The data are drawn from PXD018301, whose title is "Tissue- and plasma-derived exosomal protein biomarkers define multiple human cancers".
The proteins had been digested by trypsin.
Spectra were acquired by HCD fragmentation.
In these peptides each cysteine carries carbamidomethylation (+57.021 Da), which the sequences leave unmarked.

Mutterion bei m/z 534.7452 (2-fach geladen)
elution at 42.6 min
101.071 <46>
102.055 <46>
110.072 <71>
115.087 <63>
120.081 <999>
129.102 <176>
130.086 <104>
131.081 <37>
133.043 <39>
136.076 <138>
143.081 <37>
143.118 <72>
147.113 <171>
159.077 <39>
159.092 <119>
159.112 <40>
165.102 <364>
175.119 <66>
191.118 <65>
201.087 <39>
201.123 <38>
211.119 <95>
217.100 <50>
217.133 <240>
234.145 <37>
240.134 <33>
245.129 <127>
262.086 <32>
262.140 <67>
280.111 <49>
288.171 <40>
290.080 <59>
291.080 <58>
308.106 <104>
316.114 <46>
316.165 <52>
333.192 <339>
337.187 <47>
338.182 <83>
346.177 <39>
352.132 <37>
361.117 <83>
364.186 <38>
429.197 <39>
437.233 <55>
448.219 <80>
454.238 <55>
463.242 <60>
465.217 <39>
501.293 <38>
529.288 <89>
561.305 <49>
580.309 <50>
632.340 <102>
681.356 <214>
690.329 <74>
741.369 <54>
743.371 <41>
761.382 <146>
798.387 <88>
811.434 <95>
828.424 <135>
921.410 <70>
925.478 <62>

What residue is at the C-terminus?
Lysine, written K.

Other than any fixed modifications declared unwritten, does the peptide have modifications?
No modification to report.

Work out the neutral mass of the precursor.
Subtract 1.00728 from the m/z and multiply the result by 2: 1067.476 Da.

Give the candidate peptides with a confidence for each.
FCEALDWK
Confidence: almost certain, 99%

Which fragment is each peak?
y1 at 147.113 | y2 at 333.192 | y3 at 448.219 | y4 at 561.305 | y5 at 632.340 | y6 at 761.382 | y7 at 921.410 | b2 at 308.106 | y1-18 at 129.102 | y1-17 at 130.086 | y2-17 at 316.165 | y6-18 at 743.371 | a2 at 280.111 | int(CEA) at 361.117 | int(EALD) at 429.197 | imm. E at 102.055 | imm. F at 120.081 | imm. C(cam) at 133.043 | imm. W at 159.092
Likely co-fragmented peptide: AAPFTLEYR, charge 2, m/z 534.28; its peaks: b2 at 143.081 | y1 at 175.119 | b3 at 240.134 | y2 at 338.182 | y4 at 580.309 | y5 at 681.356 | y6 at 828.424 | y7 at 925.478